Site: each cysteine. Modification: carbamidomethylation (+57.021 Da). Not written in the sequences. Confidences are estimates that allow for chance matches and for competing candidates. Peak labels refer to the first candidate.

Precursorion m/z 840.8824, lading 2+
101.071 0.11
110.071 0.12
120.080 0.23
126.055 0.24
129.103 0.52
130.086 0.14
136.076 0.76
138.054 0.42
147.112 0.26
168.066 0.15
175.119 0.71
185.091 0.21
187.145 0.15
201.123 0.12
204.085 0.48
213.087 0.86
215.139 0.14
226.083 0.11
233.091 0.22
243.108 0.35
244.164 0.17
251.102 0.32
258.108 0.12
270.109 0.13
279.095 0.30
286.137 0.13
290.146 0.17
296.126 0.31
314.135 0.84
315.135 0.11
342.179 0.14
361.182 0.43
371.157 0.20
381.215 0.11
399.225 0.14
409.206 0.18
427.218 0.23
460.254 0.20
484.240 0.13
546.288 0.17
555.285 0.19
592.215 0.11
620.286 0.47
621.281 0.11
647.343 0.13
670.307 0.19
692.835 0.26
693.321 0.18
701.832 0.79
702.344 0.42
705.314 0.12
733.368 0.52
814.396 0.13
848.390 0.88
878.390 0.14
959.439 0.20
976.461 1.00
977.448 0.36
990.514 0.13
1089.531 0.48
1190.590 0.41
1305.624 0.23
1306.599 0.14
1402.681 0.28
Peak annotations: 175.119 (y1) | 290.146 (y2) | 361.182 (y3) | 460.254 (y4) | 620.286 (y5) | 733.368 (y6) | 848.390 (y7) | 976.461 (y8) | 1089.531 (y9) | 1190.590 (y10) | 1305.624 (y11) | 1402.681 (y12) | 701.832 (y12++) | 279.095 (b2) | 592.215 (b5) | 705.314 (b6) | 959.439 (y8-NH3) | 692.835 (y12-H2O++) | 693.321 (y12-NH3++) | 251.102 (a2) | 185.091 (internal DP-CO) | 187.145 (internal TL-CO) | 213.087 (internal DP) | 215.139 (internal TL) | 296.126 (internal PDT-H2O) | 314.135 (internal PDT) | 427.218 (internal PDTL) | 670.307 (internal PDTLQD) | 101.071 (immonium Q) | 136.076 (immonium Y)
Top hit: YDPDTLQDLCVADR
Posterior probability: 99%
Chemical formula: C70H109N19O27S
Theoretical neutral mass: 1679.7461 Da
Precursor mass error: +2.5 ppm
Share of listed intensity explained: 63%
Bonds covered: 12 of 13
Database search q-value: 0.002
Source protein: Germin-like protein subfamily 2 member 4 (GLP10, Q9M263)
Residues: 22-35
Measured neutral mass: 1679.750 Da

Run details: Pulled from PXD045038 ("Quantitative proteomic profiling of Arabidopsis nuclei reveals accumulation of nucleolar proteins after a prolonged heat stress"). Sample species: Arabidopsis thaliana. Sample details: strain: Col-0; material: seedling nuclei; time: 15-day-old seedlings; medium: MS medium with 1% sucrose; extract: nuclear protein extract. The protease here was trypsin. Acquired on Q Exactive Plus.